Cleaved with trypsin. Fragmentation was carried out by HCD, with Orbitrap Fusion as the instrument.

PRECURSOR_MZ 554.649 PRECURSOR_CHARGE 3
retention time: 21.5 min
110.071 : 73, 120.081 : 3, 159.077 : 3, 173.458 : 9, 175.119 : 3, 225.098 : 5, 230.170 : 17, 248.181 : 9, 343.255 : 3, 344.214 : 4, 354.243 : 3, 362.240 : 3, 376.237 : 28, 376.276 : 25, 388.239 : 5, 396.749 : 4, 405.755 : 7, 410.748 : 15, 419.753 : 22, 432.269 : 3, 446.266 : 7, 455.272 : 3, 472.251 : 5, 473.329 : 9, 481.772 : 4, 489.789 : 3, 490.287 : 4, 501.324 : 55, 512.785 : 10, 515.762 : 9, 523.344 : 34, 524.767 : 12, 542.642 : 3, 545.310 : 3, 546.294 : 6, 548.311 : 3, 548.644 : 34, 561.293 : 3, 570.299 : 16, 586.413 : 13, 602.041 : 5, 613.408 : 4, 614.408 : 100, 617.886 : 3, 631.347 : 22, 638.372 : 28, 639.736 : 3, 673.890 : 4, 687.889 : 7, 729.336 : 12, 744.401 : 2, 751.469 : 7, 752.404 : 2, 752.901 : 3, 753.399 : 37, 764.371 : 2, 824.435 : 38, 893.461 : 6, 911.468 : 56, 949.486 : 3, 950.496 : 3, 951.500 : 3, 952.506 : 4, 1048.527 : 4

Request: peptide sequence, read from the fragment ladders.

The precursor ion at m/z 554.649 carries charge 3+, so its neutral mass is 1660.925 Da.

The y series goes from the C-terminus, and its starting value is water plus a proton (19.018):
y1 376.276: +357.258 = K(+229.16)
y2 523.344: +147.068 = F
y3 638.372: +115.028 = D
y4 753.399: +115.027 = D
y5 824.435: +71.036 = A
y6 911.468: +87.033 = S
y7 1048.527: +137.059 = H
Gap from the last y ion to MH+: 613.41 = a gap that this step does not resolve

For the b series, read from the N-terminus and start from a proton (1.007):
b2 388.239: +387.232 = possibly A + S, or G + T, after taking off the terminal +229.16
b3 501.324: +113.085 = L/I
b4 614.408: +113.084 = L/I
b5 751.469: +137.061 = H

Together the steps give (387.232 Da)LLHSADDFK[+229.1629], with each open stretch written as its mass. Any L could be I.

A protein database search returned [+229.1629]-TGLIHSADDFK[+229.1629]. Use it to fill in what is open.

[+229.1629]-TG weighs 387.232, for the gap of 387.232.
The peptide's calculated mass is 1660.919 Da.

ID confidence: 99%
Fragment ions: immonium H at 110.071, immonium F at 120.081, internal SA at 159.077, internal HS at 225.098, cleaved tag at 230.170, b(5)++ at 376.237, y(1) at 376.276, b(2) at 388.239, b(6)-H2O++ at 410.748, b(6)++ at 419.753, b(7)-H2O++ at 446.266, b(7)++ at 455.272, a(3) at 473.329, b(3) at 501.324, b(8)++ at 512.785, y(7)-H2O++ at 515.762, y(2) at 523.344, y(7)++ at 524.767, parent-H2O+++ at 548.644, b(9)-H2O++ at 561.293, b(9)++ at 570.299, a(4) at 586.413, b(4) at 614.408, y(3) at 638.372, b(5) at 751.469, y(4) at 753.399, y(5) at 824.435, y(6)-H2O at 893.461, y(6) at 911.468, y(7) at 1048.527